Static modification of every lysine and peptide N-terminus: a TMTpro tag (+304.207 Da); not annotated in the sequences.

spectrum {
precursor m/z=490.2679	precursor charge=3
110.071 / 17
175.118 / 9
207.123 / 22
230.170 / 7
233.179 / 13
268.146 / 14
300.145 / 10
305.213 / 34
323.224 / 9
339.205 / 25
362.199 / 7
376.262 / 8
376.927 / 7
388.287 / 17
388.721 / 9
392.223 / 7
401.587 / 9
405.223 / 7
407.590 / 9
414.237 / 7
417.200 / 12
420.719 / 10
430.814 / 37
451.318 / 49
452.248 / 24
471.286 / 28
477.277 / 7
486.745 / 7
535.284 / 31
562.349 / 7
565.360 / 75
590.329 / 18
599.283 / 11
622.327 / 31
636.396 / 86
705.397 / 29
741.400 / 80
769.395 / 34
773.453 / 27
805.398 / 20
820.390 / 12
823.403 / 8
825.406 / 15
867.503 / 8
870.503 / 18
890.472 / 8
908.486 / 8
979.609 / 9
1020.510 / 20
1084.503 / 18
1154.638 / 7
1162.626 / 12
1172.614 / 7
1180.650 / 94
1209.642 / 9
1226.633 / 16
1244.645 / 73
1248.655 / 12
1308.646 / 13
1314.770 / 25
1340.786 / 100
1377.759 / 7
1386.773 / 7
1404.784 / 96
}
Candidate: M[Oxidation]M[Oxidation]PHANK
Probability correct: 99%
Modifications: oxidation on M1 and oxidation on M2
Elemental formula: C50[13C]14H107N13[15N]4O17S2
Monoisotopic mass: 1467.7823 Da
Share of listed intensity explained: 28%
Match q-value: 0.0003
Source protein: Apolipoprotein A-IV (Apoa4, P06728)
Residues: 113-119
Organism: Mus musculus
Neutral mass: 1467.782 Da
Order not fixed by the main ion series: none
Annotation: {"451.32": "y(1)+", "565.36": "y(2)+", "636.40": "y(3)+", "773.45": "y(4)+", "870.50": "y(5)+", "452.25": "b(1)+", "599.28": "b(2)+", "417.20": "b(4)++", "535.28": "b(2)-CH4SO+", "769.40": "b(4)-CH4SO+", "110.07": "immonium H", "305.21": "whole tag"}

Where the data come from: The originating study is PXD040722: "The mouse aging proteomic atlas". Source species: Mus musculus. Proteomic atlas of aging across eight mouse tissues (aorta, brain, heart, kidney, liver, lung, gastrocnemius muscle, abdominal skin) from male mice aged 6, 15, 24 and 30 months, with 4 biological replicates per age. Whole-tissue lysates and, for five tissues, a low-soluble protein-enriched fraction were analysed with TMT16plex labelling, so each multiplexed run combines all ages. Recorded for this sample: strain: C57BL/6J; genotype: wild type; mixed in run: ages 6, 15, 24 and 30 months. The protein sample was treated with trypsin for digestion. Instrument | Orbitrap Fusion Lumos.